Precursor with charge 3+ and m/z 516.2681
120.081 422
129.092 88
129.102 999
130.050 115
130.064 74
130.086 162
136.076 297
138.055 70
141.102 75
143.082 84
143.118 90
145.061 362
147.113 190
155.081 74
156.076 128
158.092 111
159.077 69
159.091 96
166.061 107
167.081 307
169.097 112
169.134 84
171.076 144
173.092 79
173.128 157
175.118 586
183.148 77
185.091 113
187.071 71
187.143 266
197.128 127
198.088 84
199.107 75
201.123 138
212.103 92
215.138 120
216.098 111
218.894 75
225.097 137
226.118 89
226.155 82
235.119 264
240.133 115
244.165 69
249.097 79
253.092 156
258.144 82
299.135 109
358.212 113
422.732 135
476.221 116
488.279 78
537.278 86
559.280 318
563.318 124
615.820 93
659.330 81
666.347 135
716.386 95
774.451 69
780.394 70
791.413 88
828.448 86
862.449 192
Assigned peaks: 175.118 y1, 488.279 y4, 358.212 y6²⁺, 422.732 y7²⁺, 559.280 y10²⁺, 615.820 y11²⁺, 666.347 y12²⁺, 145.061 b2, 216.098 b3, 158.092 y1-NH3, 198.088 b3-H2O, 299.135 b4-H2O
Proposed peptide: SGATLSADEAREIAR, probability 0.90
Monoisotopic mass: 1545.7747 Da
Precursor error: +5.0 ppm
Intensity explained: 24%
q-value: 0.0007
Neutral mass: 1545.782 Da
Residues whose order the peaks leave open: S1-G2, S6-D8, A10-R11, E12-A14

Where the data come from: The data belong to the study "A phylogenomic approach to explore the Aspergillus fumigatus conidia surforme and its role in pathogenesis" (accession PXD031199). Proteins were subjected to digestion with trypsin. MS used: Q Exactive HF.